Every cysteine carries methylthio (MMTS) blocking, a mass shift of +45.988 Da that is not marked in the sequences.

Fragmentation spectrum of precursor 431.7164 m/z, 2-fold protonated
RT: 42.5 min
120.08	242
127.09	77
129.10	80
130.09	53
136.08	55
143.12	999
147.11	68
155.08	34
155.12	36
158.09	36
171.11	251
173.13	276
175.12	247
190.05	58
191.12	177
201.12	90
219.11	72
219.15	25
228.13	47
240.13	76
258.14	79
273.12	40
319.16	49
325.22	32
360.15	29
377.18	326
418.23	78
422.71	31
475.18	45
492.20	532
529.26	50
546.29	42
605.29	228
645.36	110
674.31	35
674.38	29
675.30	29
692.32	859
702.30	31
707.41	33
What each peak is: 143.12 = a2 | 158.09 = y1-NH3 | 171.11 = b2 | 173.13 = int. LS-CO | 175.12 = y1 | 201.12 = int. LS | 240.13 = b3-H2O | 258.14 = b3 | 273.12 = y2-NH3 | 360.15 = y3-NH3 | 377.18 = y3 | 422.71 = precursor-H2O^2 | 475.18 = y4-NH3 | 492.20 = y4 | 605.29 = y5 | 674.31 = y6-H2O | 675.30 = y6-NH3 | 692.32 = y6
Suggested sequence: GLSLDSDR
P(correct): 99%
Calculated monoisotopic mass: 861.4192 Da
Error: -1.1 ppm
Matched intensity: 74%
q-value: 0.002
Source protein: Uncharacterized protein (AXG93_1998s1250, A0A176VPV7)
Position in protein: 428-435
Termini: one end was not made by the enzyme
Stretches of unproven order: G1-L2, S6-D7

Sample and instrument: Source organism: Marchantia polymorpha. Peptides were produced with trypsin as the protease. These are HCD spectra acquired on Orbitrap Exploris 480.